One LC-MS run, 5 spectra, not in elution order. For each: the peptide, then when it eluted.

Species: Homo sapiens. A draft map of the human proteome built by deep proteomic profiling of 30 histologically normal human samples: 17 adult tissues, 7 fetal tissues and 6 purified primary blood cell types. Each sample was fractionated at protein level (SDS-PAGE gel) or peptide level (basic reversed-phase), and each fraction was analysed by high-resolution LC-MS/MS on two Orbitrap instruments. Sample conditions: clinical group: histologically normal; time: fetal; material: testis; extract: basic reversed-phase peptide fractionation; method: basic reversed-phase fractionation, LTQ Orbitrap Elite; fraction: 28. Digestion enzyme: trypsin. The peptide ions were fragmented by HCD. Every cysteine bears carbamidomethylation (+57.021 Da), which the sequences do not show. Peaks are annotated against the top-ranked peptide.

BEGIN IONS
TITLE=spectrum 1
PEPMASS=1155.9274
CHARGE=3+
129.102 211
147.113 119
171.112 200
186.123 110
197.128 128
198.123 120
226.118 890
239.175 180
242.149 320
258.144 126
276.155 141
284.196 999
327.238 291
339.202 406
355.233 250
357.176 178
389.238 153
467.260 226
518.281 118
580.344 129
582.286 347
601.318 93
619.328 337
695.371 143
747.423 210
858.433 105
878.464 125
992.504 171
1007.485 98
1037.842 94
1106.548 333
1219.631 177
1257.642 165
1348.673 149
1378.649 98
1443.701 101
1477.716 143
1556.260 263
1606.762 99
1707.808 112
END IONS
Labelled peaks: 147.113: y1 +K, 276.155: y2 +E, 389.238: y3 +L, 518.281: y4 +E, 619.328: y5 +T, 747.423: y6 +K, 878.464: y7 +M, 992.504: y8 +N, 1106.548: y9 +N, 1219.631: y10 +I, 1348.673: y11 +E, 1477.716: y12 +E, 1606.762: y13 +E, 1707.808: y14 +T, 1443.701: y24++, 1556.260: y26++ +PQ, 171.112: b2 +LG, 284.196: b3 +L, 355.233: b4 +A, 580.344: b6 +PQ, 129.102: y1-H2O, 258.144: y2-H2O, 601.318: y5-H2O, 1378.649: y23-NH3++, 327.238: a4, 186.123: GK internal, 198.123: PQ-CO internal, 226.118: PQ internal, 242.149: QI internal, 339.202: PQI internal, 357.176: IQD internal, 467.260: PQIQ internal, 582.286: PQIQD internal, 695.371: PQIQDL internal
First choice: LGLAPQIQDLYGKVDFTEEEINNMKTELEK
Confidence: almost certain
RT: 68.8 min

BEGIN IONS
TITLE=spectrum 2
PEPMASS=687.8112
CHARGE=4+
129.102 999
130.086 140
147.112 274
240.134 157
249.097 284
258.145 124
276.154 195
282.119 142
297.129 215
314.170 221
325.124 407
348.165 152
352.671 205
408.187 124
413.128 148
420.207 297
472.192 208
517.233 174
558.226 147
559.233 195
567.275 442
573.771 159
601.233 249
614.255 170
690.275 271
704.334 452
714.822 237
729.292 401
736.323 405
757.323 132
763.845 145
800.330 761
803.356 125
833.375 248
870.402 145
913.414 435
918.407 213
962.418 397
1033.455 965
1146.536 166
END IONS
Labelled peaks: 147.112: y1 +K, 276.154: y2 +E, 420.207: y4 +GS, 567.275: y5 +F, 704.334: y6 +H, 352.671: y6++, 833.375: y7 +E, 962.418: y8 +E, 1033.455: y9 +A, 517.233: y9++, 1146.536: y10 +I, 573.771: y10++, 918.407: y16++, 325.124: b3 +(carb)-SGH, 472.192: b4 +F, 601.233: b5 +E, 729.292: b6 +Q, 800.330: b7 +A, 913.414: b8 +I, 736.323: b13++, 129.102: y1-H2O, 130.086: y1-NH3, 258.145: y2-H2O, 408.187: y7-H2O++, 297.129: a3, 314.170: IAE internal
First choice: (carb)-SGHFEQAIKEGEDMIAEEHFGSEK
Confidence: almost certain
RT: 58.2 min

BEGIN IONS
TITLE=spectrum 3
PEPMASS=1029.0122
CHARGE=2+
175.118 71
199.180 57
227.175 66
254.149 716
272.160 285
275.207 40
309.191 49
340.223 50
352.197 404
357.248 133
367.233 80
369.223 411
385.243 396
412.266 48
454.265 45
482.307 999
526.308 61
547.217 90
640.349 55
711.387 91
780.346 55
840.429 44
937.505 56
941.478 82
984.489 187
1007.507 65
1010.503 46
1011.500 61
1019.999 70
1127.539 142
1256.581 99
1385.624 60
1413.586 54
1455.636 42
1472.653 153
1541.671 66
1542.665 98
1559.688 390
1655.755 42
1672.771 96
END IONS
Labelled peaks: 275.207: y2 +KK, 412.266: y3 +H, 526.308: y4 +N, 640.349: y5 +N, 711.387: y6 +A, 840.429: y7 +E, 941.478: y8 +T, 1127.539: y10 +GE, 1256.581: y11 +E, 1385.624: y12 +E, 1472.653: y13 +S, 1559.688: y14 +S, 780.346: y14++, 1672.771: y15 +I, 272.160: b3 +GTI, 385.243: b4 +L, 1455.636: y13-NH3, 1541.671: y14-H2O, 1542.665: y14-NH3, 1655.755: y15-NH3, 254.149: b3-H2O, 367.233: b4-H2O, 357.248: a4, 1019.999: prec-H2O++, 199.180: IL-CO internal, 227.175: IL internal
First choice: GTILISSEEGETEANNHKK
Confidence: almost certain
RT: 23.6 min

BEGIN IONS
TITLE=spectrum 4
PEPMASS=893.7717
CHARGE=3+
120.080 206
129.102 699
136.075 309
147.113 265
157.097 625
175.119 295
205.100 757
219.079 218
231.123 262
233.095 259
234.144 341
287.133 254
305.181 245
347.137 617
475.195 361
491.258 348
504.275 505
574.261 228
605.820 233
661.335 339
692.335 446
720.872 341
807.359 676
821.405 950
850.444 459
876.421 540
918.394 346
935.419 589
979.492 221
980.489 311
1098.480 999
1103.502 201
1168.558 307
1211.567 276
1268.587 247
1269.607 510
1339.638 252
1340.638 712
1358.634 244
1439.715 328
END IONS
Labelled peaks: 147.113: y1 +K, 234.144: y2 +S, 305.181: y3 +A, 491.258: y4 +W, 692.335: y6 +SN, 807.359: y7 +D, 935.419: y8 +Q, 1098.480: y9 +Y, 1211.567: y10 +L, 1358.634: y11 +F, 233.095: b2 +TM, 475.195: b4 +QN, 574.261: b5 +V, 661.335: b12++, 129.102: y1-H2O, 918.394: y8-NH3, 821.405: b7-H2O, 205.100: a2, 287.133: TGQ internal, 120.080: F immonium, 136.075: Y immonium
First choice: TMQNVKHPVTGQFLYQDSNWASK
Confidence: almost certain
RT: 37.4 min

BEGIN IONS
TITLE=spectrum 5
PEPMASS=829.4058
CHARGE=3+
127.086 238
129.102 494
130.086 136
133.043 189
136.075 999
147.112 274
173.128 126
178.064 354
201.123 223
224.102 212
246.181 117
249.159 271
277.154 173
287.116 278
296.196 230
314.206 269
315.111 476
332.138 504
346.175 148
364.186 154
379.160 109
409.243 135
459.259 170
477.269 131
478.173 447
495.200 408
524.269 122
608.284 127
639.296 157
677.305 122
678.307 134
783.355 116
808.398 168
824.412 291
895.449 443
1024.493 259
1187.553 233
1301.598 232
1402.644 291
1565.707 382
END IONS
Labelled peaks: 147.112: y1 +K, 246.181: y2 +V, 409.243: y3 +Y, 524.269: y4 +D, 639.296: y5 +D, 824.412: y7 +GK, 895.449: y8 +A, 1024.493: y9 +E, 1187.553: y10 +Y, 1301.598: y11 +N, 1402.644: y12 +T, 1565.707: y13 +Y, 783.355: y13++, 332.138: b2 +(carb)-CK, 495.200: b3 +Y, 608.284: b4 +I, 808.398: b6 +SL, 129.102: y1-H2O, 130.086: y1-NH3, 315.111: b2-NH3, 478.173: b3-NH3, 677.305: b5-H2O, 173.128: IS-CO internal, 201.123: IS internal, 249.159: YI-CO internal, 277.154: YI internal, 296.196: ISL-H2O internal, 314.206: ISL internal, 346.175: YIS-H2O internal, 364.186: YIS internal, 379.160: YTN internal, 477.269: YISL internal, 133.043: C(cam) immonium, 136.075: Y immonium
First choice: (carb)-CKYISLIYTNYEAGKDDYVK
Confidence: almost certain
RT: 50.3 min